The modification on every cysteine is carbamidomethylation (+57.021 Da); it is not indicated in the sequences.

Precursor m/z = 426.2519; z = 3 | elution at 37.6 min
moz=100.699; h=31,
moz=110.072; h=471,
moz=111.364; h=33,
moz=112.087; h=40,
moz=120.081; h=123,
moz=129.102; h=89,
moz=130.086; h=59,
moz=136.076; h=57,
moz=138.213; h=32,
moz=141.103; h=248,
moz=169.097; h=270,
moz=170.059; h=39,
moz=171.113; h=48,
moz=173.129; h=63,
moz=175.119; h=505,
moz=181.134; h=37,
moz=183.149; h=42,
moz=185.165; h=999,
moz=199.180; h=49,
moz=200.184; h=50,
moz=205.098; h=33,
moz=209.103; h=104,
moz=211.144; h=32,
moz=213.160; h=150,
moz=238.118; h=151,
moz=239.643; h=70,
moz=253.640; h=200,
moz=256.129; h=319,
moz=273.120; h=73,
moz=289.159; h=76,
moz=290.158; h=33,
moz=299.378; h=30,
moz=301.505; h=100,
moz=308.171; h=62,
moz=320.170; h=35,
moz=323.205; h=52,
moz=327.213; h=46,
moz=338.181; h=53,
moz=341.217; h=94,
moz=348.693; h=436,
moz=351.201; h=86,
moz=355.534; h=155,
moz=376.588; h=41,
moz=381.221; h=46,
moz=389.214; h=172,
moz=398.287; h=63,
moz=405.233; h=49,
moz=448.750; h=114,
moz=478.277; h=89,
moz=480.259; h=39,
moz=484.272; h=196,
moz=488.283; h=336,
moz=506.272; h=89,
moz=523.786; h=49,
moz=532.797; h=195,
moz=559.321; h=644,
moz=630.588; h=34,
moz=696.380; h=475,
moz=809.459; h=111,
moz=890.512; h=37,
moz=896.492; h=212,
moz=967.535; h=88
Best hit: VIPASLHAVVDR
How sure: near certain
Chemical formula: C57H97N17O16 | Theoretical neutral mass: 1275.7299 Da | Error: +3.1 ppm | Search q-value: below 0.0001 | Precursor neutral mass: 1275.734 Da
Identified fragments:
a2: 185.17
y5: 559.32
y1: 175.12
y6: 696.38
imm. H: 110.07
y6++: 348.69
y4: 488.28
internal PAS: 256.13
internal PA: 169.10
internal PA-CO: 141.10
y8: 896.49
y9++: 484.27
y10++: 532.80
y3: 389.21
y10+++: 355.53
internal PAS-H2O: 238.12
b2: 213.16
y8++: 448.75
y7: 809.46
internal HA: 209.10
internal PASLH: 506.27
y9: 967.54
y2-NH3: 273.12
internal HAV: 308.17
internal SLH: 338.18
y7++: 405.23
y10-H2O++: 523.79
internal AV: 171.11
internal IP-CO: 183.15
imm. R-NH3: 112.09
internal SLH-H2O: 320.17
internal IP: 211.14

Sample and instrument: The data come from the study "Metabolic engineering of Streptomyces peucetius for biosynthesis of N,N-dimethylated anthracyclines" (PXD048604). Organism(s): Streptomyces peucetius subsp. caesius. The proteins underwent trypsin digestion. For these measurements the instrument was Q Exactive HF and fragmentation was done by HCD.